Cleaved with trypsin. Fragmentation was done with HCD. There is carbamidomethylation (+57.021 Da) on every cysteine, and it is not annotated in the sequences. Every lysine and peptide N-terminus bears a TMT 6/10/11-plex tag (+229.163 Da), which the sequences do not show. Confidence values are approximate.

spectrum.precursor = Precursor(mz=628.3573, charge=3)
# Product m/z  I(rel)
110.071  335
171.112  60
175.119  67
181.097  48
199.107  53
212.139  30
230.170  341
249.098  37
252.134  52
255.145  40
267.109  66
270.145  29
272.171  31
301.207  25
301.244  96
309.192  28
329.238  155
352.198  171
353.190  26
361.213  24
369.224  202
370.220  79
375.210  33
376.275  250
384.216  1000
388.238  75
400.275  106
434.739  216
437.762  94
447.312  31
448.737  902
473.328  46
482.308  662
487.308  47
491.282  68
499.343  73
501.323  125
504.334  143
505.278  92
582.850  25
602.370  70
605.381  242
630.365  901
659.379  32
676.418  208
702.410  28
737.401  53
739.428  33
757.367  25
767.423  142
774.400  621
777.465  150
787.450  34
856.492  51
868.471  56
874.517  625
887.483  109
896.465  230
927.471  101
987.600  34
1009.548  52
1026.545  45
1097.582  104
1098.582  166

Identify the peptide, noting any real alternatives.
ASIEHEIPTATQK - 99%

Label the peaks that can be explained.
| m/z | ion |
|---|---|
| 110.071 | imm(H) |
| 171.112 | internal-PT-CO |
| 181.097 | internal-PT-H2O |
| 199.107 | internal-PT |
| 230.170 | intact tag |
| 249.098 | internal-EH-H2O |
| 252.134 | internal-PTA-H2O |
| 267.109 | internal-EH |
| 270.145 | internal-PTA |
| 301.207 | b1 |
| 375.210 | b5-H2O^2 |
| 376.275 | y1 |
| 384.216 | b5^2 |
| 388.238 | b2 |
| 437.762 | y6^2 |
| 448.737 | b6^2 |
| 473.328 | a3 |
| 487.308 | y2-NH3 |
| 501.323 | b3 |
| 504.334 | y2 |
| 505.278 | b7^2 |
| 602.370 | a4 |
| 605.381 | y3 |
| 630.365 | b4 |
| 676.418 | y4 |
| 739.428 | a5 |
| 767.423 | b5 |
| 777.465 | y5 |
| 868.471 | a6 |
| 874.517 | y6 |
| 896.465 | b6 |
| 987.600 | y7 |
| 1009.548 | b7 |

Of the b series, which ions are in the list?
b1, b2, b3, b4, b5, b6 and b7.

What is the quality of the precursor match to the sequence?
A theoretical m/z of 628.3595 puts the error at -3.4 ppm.